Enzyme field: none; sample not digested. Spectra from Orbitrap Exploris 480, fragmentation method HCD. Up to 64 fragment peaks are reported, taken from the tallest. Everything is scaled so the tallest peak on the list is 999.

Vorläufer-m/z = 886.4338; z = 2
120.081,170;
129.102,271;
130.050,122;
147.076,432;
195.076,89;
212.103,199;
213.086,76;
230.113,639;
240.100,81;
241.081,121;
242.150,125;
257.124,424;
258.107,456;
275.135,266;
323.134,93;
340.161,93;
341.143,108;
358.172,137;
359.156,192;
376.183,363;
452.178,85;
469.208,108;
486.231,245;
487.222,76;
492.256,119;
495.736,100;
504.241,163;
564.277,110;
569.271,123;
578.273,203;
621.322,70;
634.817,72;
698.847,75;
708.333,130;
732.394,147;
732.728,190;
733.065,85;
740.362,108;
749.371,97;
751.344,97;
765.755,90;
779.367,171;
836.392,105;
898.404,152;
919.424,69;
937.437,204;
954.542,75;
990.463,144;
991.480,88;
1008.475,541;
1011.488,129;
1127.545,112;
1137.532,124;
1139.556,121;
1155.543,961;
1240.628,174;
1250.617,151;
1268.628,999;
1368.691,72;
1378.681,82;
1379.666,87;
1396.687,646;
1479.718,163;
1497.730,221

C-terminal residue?
The residue is glutamine (Q).

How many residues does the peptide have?
It contains 16 residues.

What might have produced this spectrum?
(ac)-SKPHSEAGTAFIQTQQ
Probability correct: 90%
Runners-up: SK(ac)PHSEAGTAFIQTQQ - 10%

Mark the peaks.
y1 147.076 | y2 275.135 | y3 376.183 | y4 504.241 | b1 130.050 | b4 492.256 | b6 708.333 | b7 779.367 | b8 836.392 | b9 937.437 | b10 1008.475 | b11 1155.543 | b11++ 578.273 | b12 1268.628 | b12++ 634.817 | b13 1396.687 | b13++ 698.847 | b14 1497.730 | b14++ 749.371 | y2-H2O 257.124 | y2-NH3 258.107 | y3-H2O 358.172 | y3-NH3 359.156 | y4-H2O 486.231 | b9-H2O 919.424 | b10-H2O 990.463 | b10-H2O++ 495.736 | b11-H2O 1137.532 | b11-H2O++ 569.271 | b12-H2O 1250.617 | b13-H2O 1378.681 | b13-NH3 1379.666 | b14-H2O 1479.718 | b14-H2O++ 740.362 | a11 1127.545 | a12 1240.628 | a13 1368.691 | internal-QT-H2O 212.103 | internal-QT 230.113 | internal-IQ 242.150 | imm F 120.081

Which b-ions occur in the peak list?
b1, b4, b6, b7, b8, b9, b10, b11, b12, b13 and b14.

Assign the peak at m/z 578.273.
m/z 578.273 represents b11++, namely the first 11 residues (SKPHSEAGTAF), charge 2+.

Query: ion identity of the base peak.
At m/z 1268.628 the ion is b12, which denotes the first 12 residues (SKPHSEAGTAFI), charge 1+.